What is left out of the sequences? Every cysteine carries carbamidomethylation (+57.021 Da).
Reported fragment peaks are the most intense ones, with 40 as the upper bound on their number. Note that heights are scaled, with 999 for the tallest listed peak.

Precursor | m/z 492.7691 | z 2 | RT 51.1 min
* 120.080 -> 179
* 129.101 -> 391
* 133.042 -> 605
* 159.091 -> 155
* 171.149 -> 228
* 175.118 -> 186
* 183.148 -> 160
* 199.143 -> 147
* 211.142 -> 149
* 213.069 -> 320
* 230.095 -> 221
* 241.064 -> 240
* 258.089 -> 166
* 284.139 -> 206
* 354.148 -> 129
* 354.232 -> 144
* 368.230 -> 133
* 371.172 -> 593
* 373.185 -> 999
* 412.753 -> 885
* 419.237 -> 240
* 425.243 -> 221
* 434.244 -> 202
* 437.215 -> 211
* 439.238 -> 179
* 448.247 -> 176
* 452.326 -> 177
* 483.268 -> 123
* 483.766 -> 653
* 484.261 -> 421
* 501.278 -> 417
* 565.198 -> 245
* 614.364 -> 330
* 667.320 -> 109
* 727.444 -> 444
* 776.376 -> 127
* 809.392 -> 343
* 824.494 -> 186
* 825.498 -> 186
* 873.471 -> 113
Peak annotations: 373.185 is y3 | 501.278 is y4 | 614.364 is y5 | 727.444 is y6 | 824.494 is y7 | 412.753 is y7++ | 258.089 is b2 | 371.172 is b3 | 484.261 is b4 | 448.247 is b7++ | 483.268 is y4-H2O | 439.238 is b7-H2O++ | 133.042 is a1 | 230.095 is a2 | 483.766 is precursor-H2O++ | 183.148 is int PL-CO | 211.142 is int PL | 284.139 is int PW | 159.091 is imm W | 825.498 is y7 isotope
Ranking:
  CPLLKPWA | 99%
Modifications: only the fixed ones
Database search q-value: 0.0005
Precursor neutral mass: 983.524 Da
Order not fixed by the main ion series: P6-W7

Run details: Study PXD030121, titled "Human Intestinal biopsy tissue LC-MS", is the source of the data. The sample is from Homo sapiens. Sample conditions: material: colon biopsy tissue; clinical group: severe ulcerative colitis; treatment: none (no infliximab history). Proteins were digested with trypsin. Fragmentation by HCD; spectra measured on Orbitrap Exploris 480.